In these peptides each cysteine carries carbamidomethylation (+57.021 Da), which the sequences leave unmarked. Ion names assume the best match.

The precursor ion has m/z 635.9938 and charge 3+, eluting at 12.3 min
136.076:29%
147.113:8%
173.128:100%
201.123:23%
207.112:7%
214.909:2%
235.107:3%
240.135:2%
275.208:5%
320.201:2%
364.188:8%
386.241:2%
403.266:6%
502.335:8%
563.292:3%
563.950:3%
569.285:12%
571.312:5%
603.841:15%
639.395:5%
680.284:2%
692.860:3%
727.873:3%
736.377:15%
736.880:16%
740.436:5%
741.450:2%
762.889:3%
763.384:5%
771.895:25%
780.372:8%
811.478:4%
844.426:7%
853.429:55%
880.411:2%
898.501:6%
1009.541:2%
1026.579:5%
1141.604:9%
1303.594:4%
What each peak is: y1 +K 147.113, y2 +K 275.208, y3 +Q 403.266, y4 +V 502.335, y5 +H 639.395, y5^2 320.201, y6 +T 740.436, y7 +A 811.478, y8 +S 898.501, y9 +Q 1026.579, y10 +D 1141.604, y12^2 +DK 692.860, y13^2 +S 736.377, y14^2 +A 771.895, y15^2 +Y 853.429, y15^3 569.285, b2 +SI 201.123, b3 +Y 364.188, b8 880.411, y3-17 386.241, y9-17 1009.541, y13-17^2 727.873, y14-18^2 762.889, y14-17^2 763.384, y15-18^2 844.426, a2 173.128, YA-28 internal 207.112, YA internal 235.107, imm(Y) 136.076, y13^2+i 736.880
Interpretation: SIYASDKDQSATHVQKK
Posterior probability: 99%
Calculated monoisotopic mass: 1904.9592 Da
Precursor error: +0.2 ppm
Matched intensity: 89%
Cleavages seen: 14 of 16
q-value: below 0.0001
Source protein: AAA+ ATPase domain-containing protein (100121271, A0A7M7G5H3)
Protein positions: 585-601
Taxon: Nasonia vitripennis
Order taken from the database: S1-I2, D6-K7

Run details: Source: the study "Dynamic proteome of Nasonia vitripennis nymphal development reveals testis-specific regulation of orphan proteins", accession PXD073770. The analysed material came from Nasonia vitripennis. The protein sample was treated with trypsin for digestion. Spectra were acquired on Q Exactive HF.